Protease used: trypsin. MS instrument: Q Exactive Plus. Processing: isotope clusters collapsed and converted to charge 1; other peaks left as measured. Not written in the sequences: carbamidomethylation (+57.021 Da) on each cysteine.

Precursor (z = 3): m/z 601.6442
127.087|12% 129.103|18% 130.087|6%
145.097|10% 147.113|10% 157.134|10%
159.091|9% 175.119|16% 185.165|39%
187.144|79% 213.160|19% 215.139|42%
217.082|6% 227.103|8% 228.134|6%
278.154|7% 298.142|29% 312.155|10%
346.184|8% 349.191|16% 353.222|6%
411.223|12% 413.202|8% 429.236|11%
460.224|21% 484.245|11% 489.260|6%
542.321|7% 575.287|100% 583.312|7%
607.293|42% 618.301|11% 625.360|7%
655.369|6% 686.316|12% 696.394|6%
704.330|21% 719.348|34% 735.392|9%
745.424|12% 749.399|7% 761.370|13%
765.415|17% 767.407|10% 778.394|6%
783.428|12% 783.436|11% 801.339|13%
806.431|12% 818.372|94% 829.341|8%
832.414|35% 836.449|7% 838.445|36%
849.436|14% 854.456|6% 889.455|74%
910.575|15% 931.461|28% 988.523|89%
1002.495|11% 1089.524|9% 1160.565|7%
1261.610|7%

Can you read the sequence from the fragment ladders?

Precursor at m/z 601.6442 and 3+, hence neutral mass 1801.911 Da.

Beginning at water plus a proton (19.018), read the y ions from the C-terminus:
y1 147.113: +128.095 = K
y2 278.154: +131.041 = M
y3 349.191: +71.037 = A
y5 575.287: +226.096 = perhaps E + P (order unknown)
y6 704.330: +129.043 = E
y7 818.372: +114.042 = N
y8 931.461: +113.089 = L/I
y9 1002.495: +71.034 = A
y10 1089.524: +87.029 = S
y11 1160.565: +71.041 = A
y12 1261.610: +101.045 = T
MH+ exceeds the last y ion by 541.31, corresponding to an unresolved gap

The b ions, taken from the N-terminus, build up from a proton (1.007):
b2 213.160: +212.153 = perhaps L/I + V (order unknown)
b4 429.236: +216.076 = perhaps D + T, or E + S (order unknown)
b5 542.321: +113.085 = L/I

These steps get as far as [gap 212.153][gap 216.076]LTASALNE[gap 226.096]AMK, leaving the gaps open. L is written for L/I.

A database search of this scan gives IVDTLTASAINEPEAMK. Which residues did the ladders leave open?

Gap 212.153 -> IV (212.152)
Gap 216.076 -> DT (216.075)
Gap 226.096 -> PE (226.095)
Calculated mass 1801.913 Da; observed 1801.911 Da.

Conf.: secure, 99%
Labelled peaks:
147.113	y1
278.154	y2
349.191	y3
575.287	y5
704.330	y6
818.372	y7
931.461	y8
1002.495	y9
1089.524	y10
1160.565	y11
1261.610	y12
213.160	b2
429.236	b4
542.321	b5
129.103	y1-18
130.087	y1-17
460.224	y4-18
686.316	y6-18
801.339	y7-17
411.223	b4-18
625.360	b6-18
696.394	b7-18
783.428	b8-18
854.456	b9-18
185.165	a2
298.142	internal PEA